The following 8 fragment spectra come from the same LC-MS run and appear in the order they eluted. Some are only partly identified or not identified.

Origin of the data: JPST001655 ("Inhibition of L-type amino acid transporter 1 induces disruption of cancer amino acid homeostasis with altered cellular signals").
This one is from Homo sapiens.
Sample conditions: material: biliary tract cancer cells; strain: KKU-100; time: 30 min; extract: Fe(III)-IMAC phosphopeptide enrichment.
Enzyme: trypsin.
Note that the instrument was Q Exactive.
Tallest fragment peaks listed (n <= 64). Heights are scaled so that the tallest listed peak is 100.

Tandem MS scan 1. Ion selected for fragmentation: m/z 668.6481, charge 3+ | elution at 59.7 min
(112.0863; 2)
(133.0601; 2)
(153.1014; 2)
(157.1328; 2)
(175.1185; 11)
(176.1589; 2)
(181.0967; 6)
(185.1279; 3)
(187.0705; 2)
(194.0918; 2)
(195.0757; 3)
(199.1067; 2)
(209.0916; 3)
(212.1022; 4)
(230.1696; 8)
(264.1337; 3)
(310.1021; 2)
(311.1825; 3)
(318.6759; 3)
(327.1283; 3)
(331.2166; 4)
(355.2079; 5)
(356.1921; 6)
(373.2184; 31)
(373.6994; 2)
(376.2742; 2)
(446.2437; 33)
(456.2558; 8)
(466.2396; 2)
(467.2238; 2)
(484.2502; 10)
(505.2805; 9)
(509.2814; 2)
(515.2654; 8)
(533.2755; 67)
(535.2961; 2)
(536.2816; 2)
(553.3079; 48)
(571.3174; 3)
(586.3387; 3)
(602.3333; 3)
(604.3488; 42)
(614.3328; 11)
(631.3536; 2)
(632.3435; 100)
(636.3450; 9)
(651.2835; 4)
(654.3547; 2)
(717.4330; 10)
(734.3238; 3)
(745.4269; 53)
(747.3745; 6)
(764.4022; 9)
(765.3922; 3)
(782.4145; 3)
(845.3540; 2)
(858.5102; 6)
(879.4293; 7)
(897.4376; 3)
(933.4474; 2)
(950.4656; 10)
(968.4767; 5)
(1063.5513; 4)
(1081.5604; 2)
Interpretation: (+229.16)-TDSVIIADQT(+79.97)PT(+79.97)PTR
Chance of being right: 98%
From protein: Cyclic AMP-dependent transcription factor ATF-7 (ATF7, P17544); Organism: Homo sapiens
What each peak is: Imm-R-17 = 112.0863, int. IA-28 = 157.1328, y1 = 175.1185, int. PT-18 = 181.0967, int. IA = 185.1279, int. AD = 187.0705, int. PT = 199.1067, tag ion = 230.1696, b1 = 331.2166, y3-18 = 355.2079, y3-17 = 356.1921, y3 = 373.2184, b2 = 446.2437, y4-98 = 456.2558, a3 = 505.2805, b3-18 = 515.2654, b3 = 533.2755, y5-98 = 553.3079, a4 = 604.3488, b4-18 = 614.3328, b4 = 632.3435, y5 = 651.2835, a5 = 717.4330, y6-98 = 734.3238, b5 = 745.4269, b6 = 858.5102

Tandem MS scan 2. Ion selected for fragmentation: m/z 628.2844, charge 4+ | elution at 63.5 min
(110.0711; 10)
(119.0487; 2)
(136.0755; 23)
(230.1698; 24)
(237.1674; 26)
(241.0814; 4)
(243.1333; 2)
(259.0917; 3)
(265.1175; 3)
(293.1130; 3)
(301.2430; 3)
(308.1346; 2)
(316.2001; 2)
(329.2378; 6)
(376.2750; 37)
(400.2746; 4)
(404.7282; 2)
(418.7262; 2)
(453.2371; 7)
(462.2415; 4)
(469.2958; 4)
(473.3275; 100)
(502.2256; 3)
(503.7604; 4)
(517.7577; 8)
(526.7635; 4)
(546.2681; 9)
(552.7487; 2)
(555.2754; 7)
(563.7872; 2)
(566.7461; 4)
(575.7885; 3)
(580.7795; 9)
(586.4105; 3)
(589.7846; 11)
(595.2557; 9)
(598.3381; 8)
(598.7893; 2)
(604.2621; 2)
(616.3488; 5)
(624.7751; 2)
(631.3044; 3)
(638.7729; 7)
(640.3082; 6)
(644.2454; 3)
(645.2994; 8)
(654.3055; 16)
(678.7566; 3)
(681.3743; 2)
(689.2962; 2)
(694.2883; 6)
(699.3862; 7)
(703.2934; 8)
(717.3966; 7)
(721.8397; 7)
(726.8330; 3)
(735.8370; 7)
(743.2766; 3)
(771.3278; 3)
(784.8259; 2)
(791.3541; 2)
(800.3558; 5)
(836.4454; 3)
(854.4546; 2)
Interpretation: (+229.16)-VASETHS(+79.97)EGS(+79.97)EYEELPK(+229.16)
Chance of being right: 75%
Also possible: (+229.16)-VASETHS(+79.97)EGSEY(+79.97)EELPK(+229.16) (10%)
From protein: Protein PRRC2B (PRRC2B, Q5JSZ5); Organism: Homo sapiens
What each peak is (best match): Imm-H = 110.0711, Imm-Y = 136.0755, tag ion = 230.1698, y2^2 = 237.1674, int. EE-18 = 241.0814, int. EL = 243.1333, int. EE = 259.0917, int. EY-28 = 265.1175, int. EY = 293.1130, a1 = 301.2430, b1 = 329.2378, y1 = 376.2750, b2 = 400.2746, b6-18^2 = 418.7262, b7-98^2 = 462.2415, b3-18 = 469.2958, y2 = 473.3275, b7-18^2 = 502.2256, b8-98^2 = 526.7635, b9-98^2 = 555.2754, b8-18^2 = 566.7461, y3 = 586.4105, b9-18^2 = 595.2557, b4-18 = 598.3381, b9^2 = 604.2621, b4 = 616.3488, b10-98^2 = 638.7729, b10-18^2 = 678.7566, b5-18 = 699.3862, b11-98^2 = 703.2934, b5 = 717.3966, b11-18^2 = 743.2766, b12-98^2 = 784.8259, b6-18 = 836.4454, b6 = 854.4546

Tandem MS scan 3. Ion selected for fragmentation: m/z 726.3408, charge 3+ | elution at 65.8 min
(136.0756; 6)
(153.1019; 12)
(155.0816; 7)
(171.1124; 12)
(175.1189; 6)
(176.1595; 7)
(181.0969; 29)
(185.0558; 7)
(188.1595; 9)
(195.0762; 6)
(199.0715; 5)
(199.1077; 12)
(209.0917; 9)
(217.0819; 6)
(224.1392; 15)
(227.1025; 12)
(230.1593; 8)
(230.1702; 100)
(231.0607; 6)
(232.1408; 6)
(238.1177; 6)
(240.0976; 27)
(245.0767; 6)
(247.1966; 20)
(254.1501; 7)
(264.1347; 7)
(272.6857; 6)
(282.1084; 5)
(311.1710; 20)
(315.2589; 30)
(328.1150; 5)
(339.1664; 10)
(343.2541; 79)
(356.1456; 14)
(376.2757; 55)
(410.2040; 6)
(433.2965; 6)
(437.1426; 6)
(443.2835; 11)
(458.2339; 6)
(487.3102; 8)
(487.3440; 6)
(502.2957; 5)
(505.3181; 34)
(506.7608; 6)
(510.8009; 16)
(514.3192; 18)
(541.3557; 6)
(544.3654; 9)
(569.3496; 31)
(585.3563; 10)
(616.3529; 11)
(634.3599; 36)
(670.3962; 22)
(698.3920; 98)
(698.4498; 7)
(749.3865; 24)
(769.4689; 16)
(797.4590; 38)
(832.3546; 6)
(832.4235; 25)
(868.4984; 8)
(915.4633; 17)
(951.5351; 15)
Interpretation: (+229.16)-LPEEVAT(+79.97)PTT(+79.97)DEEK(+229.16)
Chance of being right: 80%
Also possible: (+229.16)-LPEEVAT(+79.97)PT(+79.97)TDEEK(+229.16) (15%)
From protein: DNA-directed RNA polymerase I subunit RPA1 (POLR1A, O95602); Organism: Homo sapiens
What each peak is (best match): int. VA = 171.1124, int. PT-18 = 181.0969, int. PT = 199.1077, int. PE-18 = 209.0917, int. DE-28 = 217.0819, int. PE = 227.1025, tag ion = 230.1702, int. DE = 245.0767, a1 = 315.2589, b1 = 343.2541, int. PEE = 356.1456, y1 = 376.2757, y2-18 = 487.3102, y2 = 505.3181, a3 = 541.3557, b3 = 569.3496, y3-18 = 616.3529, y3 = 634.3599, a4 = 670.3962, b4 = 698.3920, y4 = 749.3865, a5 = 769.4689, b5 = 797.4590, y5-98 = 832.4235, b6 = 868.4984, b7-98 = 951.5351

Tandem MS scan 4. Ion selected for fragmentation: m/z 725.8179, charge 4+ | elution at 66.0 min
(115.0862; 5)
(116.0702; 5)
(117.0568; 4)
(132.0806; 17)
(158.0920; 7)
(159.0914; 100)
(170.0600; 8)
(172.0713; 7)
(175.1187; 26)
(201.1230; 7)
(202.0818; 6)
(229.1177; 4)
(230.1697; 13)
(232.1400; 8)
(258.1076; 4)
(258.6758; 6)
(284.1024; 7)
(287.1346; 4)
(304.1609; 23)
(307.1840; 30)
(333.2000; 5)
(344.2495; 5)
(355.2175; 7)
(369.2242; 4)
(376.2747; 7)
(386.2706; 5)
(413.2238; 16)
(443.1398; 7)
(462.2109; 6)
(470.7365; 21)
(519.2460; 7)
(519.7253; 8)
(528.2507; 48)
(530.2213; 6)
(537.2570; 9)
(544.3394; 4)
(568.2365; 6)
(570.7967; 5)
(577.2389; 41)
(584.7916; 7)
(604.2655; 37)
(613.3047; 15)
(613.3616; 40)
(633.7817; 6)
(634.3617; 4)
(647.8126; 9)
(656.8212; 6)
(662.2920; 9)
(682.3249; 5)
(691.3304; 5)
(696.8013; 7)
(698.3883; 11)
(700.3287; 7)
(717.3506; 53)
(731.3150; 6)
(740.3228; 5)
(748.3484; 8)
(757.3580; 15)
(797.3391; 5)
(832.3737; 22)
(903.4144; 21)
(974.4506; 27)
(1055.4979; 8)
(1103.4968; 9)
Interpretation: (+229.16)-RSAS(+79.97)PDDDLGSSNWEAADLGNEER
Chance of being right: 98%
From protein: Small acidic protein (SMAP, O00193); Organism: Homo sapiens
What each peak is: y1-17 = 158.0920, Imm-W = 159.0914, int. GN = 172.0713, y1 = 175.1187, int. DL-28 = 201.1230, int. SN = 202.0818, int. DL = 229.1177, tag ion = 230.1697, int. AAD = 258.1076, y2-17 = 287.1346, y2 = 304.1609, b4-98^2 = 307.1840, b1 = 386.2706, b6-98^2 = 413.2238, int. PDDD = 443.1398, b6^2 = 462.2109, b7-98^2 = 470.7365, b7^2 = 519.7253, b8-98^2 = 528.2507, y4-17 = 530.2213, b3 = 544.3394, b8-18^2 = 568.2365, b8^2 = 577.2389, b9-98^2 = 584.7916, y5 = 604.2655, b10-98^2 = 613.3047, b4-98 = 613.3616, b9^2 = 633.7817, b11-98^2 = 656.8212, b10^2 = 662.2920, b11-18^2 = 696.8013, y6-17 = 700.3287, y6 = 717.3506, b12-18^2 = 740.3228, b13-98^2 = 757.3580, b13-18^2 = 797.3391, y7 = 832.3737, y8 = 903.4144, y9 = 974.4506, b8-98 = 1055.4979, y10 = 1103.4968

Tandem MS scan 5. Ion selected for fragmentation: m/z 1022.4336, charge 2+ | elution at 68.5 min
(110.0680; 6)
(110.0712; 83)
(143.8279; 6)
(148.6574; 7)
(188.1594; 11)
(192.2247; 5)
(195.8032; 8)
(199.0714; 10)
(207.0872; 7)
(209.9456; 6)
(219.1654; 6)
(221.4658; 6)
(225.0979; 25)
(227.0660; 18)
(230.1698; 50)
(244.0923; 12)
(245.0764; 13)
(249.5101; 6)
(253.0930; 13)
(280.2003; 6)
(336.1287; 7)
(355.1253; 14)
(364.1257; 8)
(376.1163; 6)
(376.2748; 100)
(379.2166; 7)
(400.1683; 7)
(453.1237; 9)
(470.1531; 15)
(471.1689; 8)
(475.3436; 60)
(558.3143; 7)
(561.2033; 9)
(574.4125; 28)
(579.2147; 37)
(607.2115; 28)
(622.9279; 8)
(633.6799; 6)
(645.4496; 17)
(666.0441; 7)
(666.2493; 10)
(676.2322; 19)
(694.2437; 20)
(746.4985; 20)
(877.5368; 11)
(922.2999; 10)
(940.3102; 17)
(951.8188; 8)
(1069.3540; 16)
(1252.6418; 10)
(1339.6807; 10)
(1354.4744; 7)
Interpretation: (+42.01)-S(+79.97)DQDHSMDEMTAVVK(+229.16)
Chance of being right: 99%
From protein: Transcription factor Sp1 (SP1, P08047); Organism: Homo sapiens
What each peak is: Imm-H = 110.0712, int. HS-18 = 207.0872, int. HS = 225.0979, b2-98 = 227.0660, tag ion = 230.1698, int. DQ = 244.0923, int. DE = 245.0764, int. DH = 253.0930, b3-98 = 355.1253, int. MDE = 376.1163, y1 = 376.2748, b7-18^2 = 453.1237, b4-98 = 470.1531, int. DHSM = 471.1689, y2 = 475.3436, y3 = 574.4125, b5-98 = 607.2115, y4 = 645.4496, b6-98 = 694.2437, y5 = 746.4985, y6 = 877.5368, b8-98 = 940.3102, b9-98 = 1069.3540, y9 = 1252.6418, y10 = 1339.6807

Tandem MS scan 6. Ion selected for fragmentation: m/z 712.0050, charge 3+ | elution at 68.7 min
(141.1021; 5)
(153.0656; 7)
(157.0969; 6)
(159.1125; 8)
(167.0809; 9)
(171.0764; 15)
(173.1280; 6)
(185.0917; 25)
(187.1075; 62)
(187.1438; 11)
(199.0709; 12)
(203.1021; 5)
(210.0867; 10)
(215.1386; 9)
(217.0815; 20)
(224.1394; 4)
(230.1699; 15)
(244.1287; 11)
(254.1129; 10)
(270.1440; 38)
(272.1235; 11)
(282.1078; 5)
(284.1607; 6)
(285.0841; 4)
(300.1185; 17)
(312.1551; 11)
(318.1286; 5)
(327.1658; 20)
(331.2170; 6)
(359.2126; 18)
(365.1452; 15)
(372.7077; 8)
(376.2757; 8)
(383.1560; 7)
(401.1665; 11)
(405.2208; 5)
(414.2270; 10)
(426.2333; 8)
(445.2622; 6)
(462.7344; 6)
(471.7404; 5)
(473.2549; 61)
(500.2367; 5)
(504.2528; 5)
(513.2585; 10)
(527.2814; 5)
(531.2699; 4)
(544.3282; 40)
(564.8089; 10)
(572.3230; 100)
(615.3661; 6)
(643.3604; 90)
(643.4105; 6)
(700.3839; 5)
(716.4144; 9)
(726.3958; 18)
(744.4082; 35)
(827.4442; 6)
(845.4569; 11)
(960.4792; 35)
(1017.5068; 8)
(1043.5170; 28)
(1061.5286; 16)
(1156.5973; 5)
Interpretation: (+229.16)-ENVATTDTLESTTVGTS(+79.97)V
Chance of being right: 80%
Also possible: (+229.16)-ENVATTDTLES(+79.97)TTVGTSV (5%)
From protein: Lysine--tRNA ligase (KARS1, Q15046); Organism: Homo sapiens
What each peak is (best match): int. VG = 157.0969, int. TT-18 = 185.0917, y2-98 = 187.1075, int. TL-28 = 187.1438, int. TD-18 = 199.0709, int. TT = 203.1021, int. TL = 215.1386, int. TD = 217.0815, tag ion = 230.1699, y2 = 285.0841, int. TTD-18 = 300.1185, int. TTD = 318.1286, a1 = 331.2170, b1 = 359.2126, a2 = 445.2622, b2 = 473.2549, a3 = 544.3282, b3 = 572.3230, a4 = 615.3661, b4 = 643.3604, a5 = 716.4144, b5-18 = 726.3958, b5 = 744.4082, b6-18 = 827.4442, b6 = 845.4569, b7 = 960.4792, b8-18 = 1043.5170, b8 = 1061.5286, b9-18 = 1156.5973

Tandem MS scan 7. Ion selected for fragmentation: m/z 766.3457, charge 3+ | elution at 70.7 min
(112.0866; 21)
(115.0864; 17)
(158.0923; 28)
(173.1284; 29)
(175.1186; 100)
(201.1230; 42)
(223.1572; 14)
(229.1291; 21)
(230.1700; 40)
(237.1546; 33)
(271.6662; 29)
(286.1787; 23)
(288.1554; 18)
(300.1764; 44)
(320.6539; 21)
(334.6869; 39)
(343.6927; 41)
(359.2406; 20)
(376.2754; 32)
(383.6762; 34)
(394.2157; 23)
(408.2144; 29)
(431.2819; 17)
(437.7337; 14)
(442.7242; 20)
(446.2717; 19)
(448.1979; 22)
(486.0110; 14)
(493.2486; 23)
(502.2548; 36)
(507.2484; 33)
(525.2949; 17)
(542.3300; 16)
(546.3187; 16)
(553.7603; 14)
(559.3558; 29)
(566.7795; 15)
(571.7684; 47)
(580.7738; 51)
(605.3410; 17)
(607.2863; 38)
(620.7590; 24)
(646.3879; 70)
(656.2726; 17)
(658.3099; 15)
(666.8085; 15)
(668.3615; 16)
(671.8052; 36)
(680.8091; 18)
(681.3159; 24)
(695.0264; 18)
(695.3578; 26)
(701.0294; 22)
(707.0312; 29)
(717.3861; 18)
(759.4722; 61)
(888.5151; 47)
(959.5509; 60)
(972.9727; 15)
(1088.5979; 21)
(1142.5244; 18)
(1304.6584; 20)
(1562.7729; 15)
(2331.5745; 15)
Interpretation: (+229.16)-SRS(+79.97)GS(+79.97)ESEEAELSLSLAR
Chance of being right: 80%
Also possible: (+229.16)-SRS(+79.97)GSES(+79.97)EEAELSLSLAR (15%)
From protein: LysM and putative peptidoglycan-binding domain-containing protein 2 (LYSMD2, Q8IV50); Organism: Homo sapiens
What each peak is (best match): Imm-R-17 = 112.0866, y1-17 = 158.0923, int. LS-28 = 173.1284, y1 = 175.1186, int. LS = 201.1230, y2-17 = 229.1291, tag ion = 230.1700, b2^2 = 237.1546, b3-98^2 = 271.6662, int. SLS = 288.1554, b4-98^2 = 300.1764, b3^2 = 320.6539, y3 = 359.2406, b5-98^2 = 383.6762, y4 = 446.2717, b6-98^2 = 448.1979, b3-98 = 542.3300, y5 = 559.3558, b9-98^2 = 620.7590, y6 = 646.3879, b10-98^2 = 656.2726, y7 = 759.4722, y8 = 888.5151, y9 = 959.5509, y10 = 1088.5979, y12 = 1304.6584

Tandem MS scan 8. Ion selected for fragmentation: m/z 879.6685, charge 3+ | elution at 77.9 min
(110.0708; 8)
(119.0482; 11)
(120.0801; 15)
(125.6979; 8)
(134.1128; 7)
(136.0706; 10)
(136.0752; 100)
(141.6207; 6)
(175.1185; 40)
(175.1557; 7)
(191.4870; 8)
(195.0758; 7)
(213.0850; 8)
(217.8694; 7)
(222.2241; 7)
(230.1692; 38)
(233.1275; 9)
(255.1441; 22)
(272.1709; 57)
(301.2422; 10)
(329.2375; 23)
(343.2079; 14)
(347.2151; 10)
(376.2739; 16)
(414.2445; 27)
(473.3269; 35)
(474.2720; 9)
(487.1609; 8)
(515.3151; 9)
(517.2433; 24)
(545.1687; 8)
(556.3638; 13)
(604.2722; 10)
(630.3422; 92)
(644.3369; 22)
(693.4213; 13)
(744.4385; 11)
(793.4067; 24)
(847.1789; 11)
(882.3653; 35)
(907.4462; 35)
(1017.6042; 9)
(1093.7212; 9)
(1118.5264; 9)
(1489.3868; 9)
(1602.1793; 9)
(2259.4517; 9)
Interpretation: (+229.16)-VWDYNYDDES(+79.97)DS(+79.97)DTEAAPR
Chance of being right: 65%
Also possible: (+229.16)-VWDYNY(+79.97)DDESDS(+79.97)DTEAAPR (20%); (+229.16)-VWDYNY(+79.97)DDES(+79.97)DSDTEAAPR (15%)
From protein: Interferon alpha/beta receptor 2 (IFNAR2, P48551); Organism: Homo sapiens
What each peak is (best match): Imm-Y = 136.0752, y1 = 175.1185, tag ion = 230.1692, y2-17 = 255.1441, y2 = 272.1709, a1 = 301.2422, b1 = 329.2375, y3 = 343.2079, y4 = 414.2445, b2 = 515.3151, b3 = 630.3422, y6 = 644.3369, b4 = 793.4067, b5 = 907.4462